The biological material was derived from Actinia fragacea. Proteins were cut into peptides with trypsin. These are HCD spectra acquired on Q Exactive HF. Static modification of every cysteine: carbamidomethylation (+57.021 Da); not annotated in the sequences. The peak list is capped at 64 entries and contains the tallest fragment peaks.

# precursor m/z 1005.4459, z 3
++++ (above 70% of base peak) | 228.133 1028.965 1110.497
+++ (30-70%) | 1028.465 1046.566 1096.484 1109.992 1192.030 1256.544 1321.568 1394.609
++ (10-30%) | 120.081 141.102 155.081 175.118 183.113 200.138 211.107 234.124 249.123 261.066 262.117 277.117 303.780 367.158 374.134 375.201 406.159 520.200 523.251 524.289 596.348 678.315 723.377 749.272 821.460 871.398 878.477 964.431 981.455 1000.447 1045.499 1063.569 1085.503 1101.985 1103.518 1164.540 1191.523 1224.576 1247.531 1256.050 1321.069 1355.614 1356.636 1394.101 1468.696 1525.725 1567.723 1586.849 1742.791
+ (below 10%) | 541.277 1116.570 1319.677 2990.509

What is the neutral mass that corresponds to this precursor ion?
3013.316 Da, where the mass equals 3 times (m/z − 1.00728).

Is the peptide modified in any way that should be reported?
No, none to report.

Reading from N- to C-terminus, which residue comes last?
Arginine, written R.

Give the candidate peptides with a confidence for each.
INFEEYYGAGESEGIMKDEESLNSFR
Conf.: 99%

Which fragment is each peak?
y1+ +R	175.12
y4+ +NSF	523.25
y6+ +SL	723.38
y8+ +EE	981.46
y9+ +D	1096.48
y10+ +K	1224.58
y11+ +M	1355.61
y11++	678.32
y12+ +I	1468.70
y13+ +G	1525.73
y15++ +SE	871.40
y17++ +GE	964.43
y19++ +GA	1028.47
y20++ +Y	1109.99
y21++ +Y	1191.52
y22++ +E	1256.05
y24++ +FE	1394.10
b2+ +IN	228.13
b3+ +F	375.20
y22-NH3++	1247.53
b2-NH3+	211.11
a2+	200.14
internal FEE	406.16
internal NFEE	520.20
immonium F	120.08
y19++ isotope	1028.97
y20++ isotope	1110.50
y22++ isotope	1256.54
y24++ isotope	1394.61

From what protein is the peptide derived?
Reticulocalbin-3 (LOC116295890, A0A6P8HTJ0, Actinia tenebrosa), residues 211 to 236.

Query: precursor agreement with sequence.
m/z calculated: 1005.4502. Resulting error: -4.3 ppm.

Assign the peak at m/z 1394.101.
That's y24++ at m/z 1394.101, in other words the last 24 residues (FEEYYGAGESEGIMKDEESLNSFR), charge 2+.